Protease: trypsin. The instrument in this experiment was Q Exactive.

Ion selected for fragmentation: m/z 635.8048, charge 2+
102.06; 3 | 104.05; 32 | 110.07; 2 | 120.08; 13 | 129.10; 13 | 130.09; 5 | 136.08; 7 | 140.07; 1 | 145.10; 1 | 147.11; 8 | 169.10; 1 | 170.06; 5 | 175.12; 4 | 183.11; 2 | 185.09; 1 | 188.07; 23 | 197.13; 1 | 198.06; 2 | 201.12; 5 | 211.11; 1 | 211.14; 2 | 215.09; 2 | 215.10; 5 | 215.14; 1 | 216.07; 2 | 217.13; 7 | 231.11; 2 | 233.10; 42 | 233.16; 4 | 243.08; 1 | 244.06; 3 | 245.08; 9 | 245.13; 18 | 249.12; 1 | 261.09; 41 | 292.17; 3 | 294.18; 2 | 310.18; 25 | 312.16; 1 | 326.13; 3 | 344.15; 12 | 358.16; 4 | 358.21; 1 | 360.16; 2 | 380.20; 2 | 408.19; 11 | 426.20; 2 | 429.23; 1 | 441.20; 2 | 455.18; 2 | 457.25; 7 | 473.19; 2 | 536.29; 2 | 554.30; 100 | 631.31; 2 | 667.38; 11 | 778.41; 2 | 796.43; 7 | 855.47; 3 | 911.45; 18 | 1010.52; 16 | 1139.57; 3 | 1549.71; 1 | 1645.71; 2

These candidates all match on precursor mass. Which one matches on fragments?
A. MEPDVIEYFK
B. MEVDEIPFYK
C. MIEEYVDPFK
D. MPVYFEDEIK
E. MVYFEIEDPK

B - MEVDEIPFYK.

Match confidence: 99%
Matched peaks: immonium E at 102.06, immonium M at 104.05, immonium F at 120.08, y1-H2O at 129.10, y1-NH3 at 130.09, immonium Y at 136.08, y1 at 147.11, int(IP) at 211.14, int(VD) at 215.10, int(PF-CO) at 217.13, a2 at 233.10, b2-H2O at 243.08, int(DE) at 245.08, int(PF) at 245.13, b2 at 261.09, y2-H2O at 292.17, y2 at 310.18, int(EVD-H2O) at 326.13, int(EVD) at 344.15, int(DEI) at 358.16, int(IPF) at 358.21, b3 at 360.16, int(PFY) at 408.19, y3 at 457.25, int(EVDE) at 473.19, y4-H2O at 536.29, y4 at 554.30, y5 at 667.38, y6-H2O at 778.41, y6 at 796.43, y7 at 911.45, y8 at 1010.52, y9 at 1139.57